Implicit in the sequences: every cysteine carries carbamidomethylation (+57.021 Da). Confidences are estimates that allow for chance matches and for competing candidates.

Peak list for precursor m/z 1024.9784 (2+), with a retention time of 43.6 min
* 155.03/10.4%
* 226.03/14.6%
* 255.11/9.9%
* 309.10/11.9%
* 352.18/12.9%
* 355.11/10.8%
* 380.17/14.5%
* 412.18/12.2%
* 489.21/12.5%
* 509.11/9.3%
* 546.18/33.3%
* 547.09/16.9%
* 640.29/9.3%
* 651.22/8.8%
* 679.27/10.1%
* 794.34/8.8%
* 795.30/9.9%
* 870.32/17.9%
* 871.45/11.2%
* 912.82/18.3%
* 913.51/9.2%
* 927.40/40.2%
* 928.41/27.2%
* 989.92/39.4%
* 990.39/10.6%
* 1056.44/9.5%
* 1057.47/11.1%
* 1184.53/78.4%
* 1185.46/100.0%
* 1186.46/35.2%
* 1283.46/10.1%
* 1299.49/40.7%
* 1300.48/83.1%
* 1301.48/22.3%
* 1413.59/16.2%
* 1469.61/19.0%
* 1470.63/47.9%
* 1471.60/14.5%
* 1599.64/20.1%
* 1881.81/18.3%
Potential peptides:
1) APGPGAEGLDGAEGPNLGPCGR: 0.99
PTMs: only the fixed ones | Elemental formula: C84H133N27O31S | Monoisotopic mass: 2047.9382 Da | Share of listed intensity explained: 43% | Backbone bonds with an ion: 11 of 21 | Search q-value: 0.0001 | Stretches of unproven order: P2-G3, P4-G5, A6-E7, G8-L9, G11-A12, P15-L17, P19-R22
Marked peaks: b3+ at 226.03, a5+ at 352.18, b5+ at 380.17, y4+ at 489.21, y5+ at 546.18, y8+ at 870.32, y8+ iso1 at 871.45, y19++ at 912.82, y9+ at 927.40, y9+ iso1 at 928.41, y21++ at 989.92, y10+ at 1056.44, y12+ at 1184.53, y13+ at 1299.49, y15+ at 1469.61

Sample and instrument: Digestion was done with trypsin. MS/MS fragmentation: HCD. Fragment masses are of low resolution, good to about 0.5 m/z.